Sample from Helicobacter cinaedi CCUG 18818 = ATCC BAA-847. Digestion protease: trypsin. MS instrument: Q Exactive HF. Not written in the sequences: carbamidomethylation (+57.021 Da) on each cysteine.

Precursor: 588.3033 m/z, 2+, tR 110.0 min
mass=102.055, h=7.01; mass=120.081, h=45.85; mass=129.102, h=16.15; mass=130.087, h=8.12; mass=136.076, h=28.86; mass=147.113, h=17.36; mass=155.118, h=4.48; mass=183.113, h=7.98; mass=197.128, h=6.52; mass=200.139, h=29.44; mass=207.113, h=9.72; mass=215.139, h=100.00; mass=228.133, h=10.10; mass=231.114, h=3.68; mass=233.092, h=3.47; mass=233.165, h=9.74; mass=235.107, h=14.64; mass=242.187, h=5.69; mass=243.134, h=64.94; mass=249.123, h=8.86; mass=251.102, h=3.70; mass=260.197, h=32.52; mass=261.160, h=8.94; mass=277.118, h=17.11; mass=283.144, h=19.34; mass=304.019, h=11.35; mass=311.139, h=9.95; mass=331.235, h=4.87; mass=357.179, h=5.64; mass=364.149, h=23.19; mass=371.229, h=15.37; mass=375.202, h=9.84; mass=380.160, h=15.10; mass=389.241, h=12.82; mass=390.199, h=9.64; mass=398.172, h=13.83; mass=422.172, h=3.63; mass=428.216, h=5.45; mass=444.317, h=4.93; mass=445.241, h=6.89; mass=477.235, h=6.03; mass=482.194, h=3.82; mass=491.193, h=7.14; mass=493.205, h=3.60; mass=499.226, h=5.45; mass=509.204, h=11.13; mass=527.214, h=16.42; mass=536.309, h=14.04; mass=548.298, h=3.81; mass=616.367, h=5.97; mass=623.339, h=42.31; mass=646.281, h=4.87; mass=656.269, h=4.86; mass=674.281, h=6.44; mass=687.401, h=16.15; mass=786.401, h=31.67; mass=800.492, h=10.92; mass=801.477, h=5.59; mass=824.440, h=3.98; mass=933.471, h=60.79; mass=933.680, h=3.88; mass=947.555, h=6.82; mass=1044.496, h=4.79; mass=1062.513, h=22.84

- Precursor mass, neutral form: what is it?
  Take the m/z, subtract 1.00728, multiply what remains by 2, and you get 1174.592 Da.

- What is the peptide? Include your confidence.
  IEFYSFELK, near certain, 99%

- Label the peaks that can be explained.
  {"imm. E": 102.055, "imm. F": 120.081, "y1-18": 129.102, "y1-17": 130.087, "imm. Y": 136.076, "y1": 147.113, "SF-28 internal": 207.113, "a2": 215.139, "YS-18 internal": 233.092, "SF internal": 235.107, "y2-18": 242.187, "b2": 243.134, "EF-28 internal": 249.123, "YS internal": 251.102, "y2": 260.197, "EF internal": 277.118, "FY-28 internal": 283.144, "FY internal": 311.139, "SFE internal": 364.149, "y3-18": 371.229, "FYS-18 internal": 380.160, "y3": 389.241, "b3": 390.199, "FYS internal": 398.172, "SFEL internal": 477.235, "EFYS internal": 527.214, "y4": 536.309, "y5": 623.339, "y6": 786.401, "y7": 933.471, "y8-18": 1044.496, "y8": 1062.513}

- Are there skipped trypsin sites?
  Zero.

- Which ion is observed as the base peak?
  At m/z 215.139: a2, corresponding to the first 2 residues (IE), charge 1+, minus CO.

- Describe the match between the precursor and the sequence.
  The m/z calculates to 588.3028, so the error is +0.9 ppm.

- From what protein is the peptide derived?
  HrgA protein (hrgA, A0AAI8MQ74), residues 177 to 185.